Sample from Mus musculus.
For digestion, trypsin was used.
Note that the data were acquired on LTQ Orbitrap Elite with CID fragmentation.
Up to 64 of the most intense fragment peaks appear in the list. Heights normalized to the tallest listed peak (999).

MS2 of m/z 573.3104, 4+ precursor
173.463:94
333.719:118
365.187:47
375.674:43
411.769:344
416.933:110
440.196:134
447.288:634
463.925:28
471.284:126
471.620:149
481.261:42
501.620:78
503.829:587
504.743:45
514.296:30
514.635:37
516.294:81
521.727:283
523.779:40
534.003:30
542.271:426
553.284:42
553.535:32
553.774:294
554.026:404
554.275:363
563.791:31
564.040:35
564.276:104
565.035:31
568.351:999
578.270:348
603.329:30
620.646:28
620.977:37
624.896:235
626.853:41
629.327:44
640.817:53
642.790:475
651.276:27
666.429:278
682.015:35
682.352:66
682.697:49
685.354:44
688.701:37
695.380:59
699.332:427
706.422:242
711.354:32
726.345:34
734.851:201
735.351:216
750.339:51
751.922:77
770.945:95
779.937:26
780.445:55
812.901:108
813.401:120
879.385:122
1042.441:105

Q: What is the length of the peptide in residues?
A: 19 residues.

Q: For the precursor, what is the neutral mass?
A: (m/z − 1.00728) × 4 = 2289.212 Da.

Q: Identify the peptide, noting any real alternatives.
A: YRDTDVEYLEIARPPLALR (prob. 99%)

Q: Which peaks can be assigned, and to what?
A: y10++ (568.35), y8++ (447.29), y9++ (503.83), b10++ (642.79), b11++ (699.33), b13+++ (542.27), b9++ (578.27), y7++ (411.77), b8++ (521.73), y6 (666.43), y12++ (706.42), y11++ (624.90), b12++ isotope (735.35), b12++ (734.85), y12+++ isotope (471.62), b7++ (440.20), y12+++ (471.28), b7 (879.39), b13++ isotope (813.40), y6++ (333.72), y11+++ (416.93), b13++ (812.90), b8 (1042.44), y13++ (770.95), b6 (750.34), b6++ (375.67), y13+++ isotope (514.64), y13+++ (514.30), b5 (651.28)

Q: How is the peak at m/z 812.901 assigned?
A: m/z: 812.901 | Ion: b13++ | Description: the first 13 residues (YRDTDVEYLEIAR), charge 2+

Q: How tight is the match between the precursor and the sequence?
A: With a calculated m/z of 573.3102, the error comes to +0.3 ppm.

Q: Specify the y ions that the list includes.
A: y6, y7, y8, y9, y10, y11, y12 and y13.

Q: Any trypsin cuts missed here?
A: The chain stayed uncut after R2, which makes 1.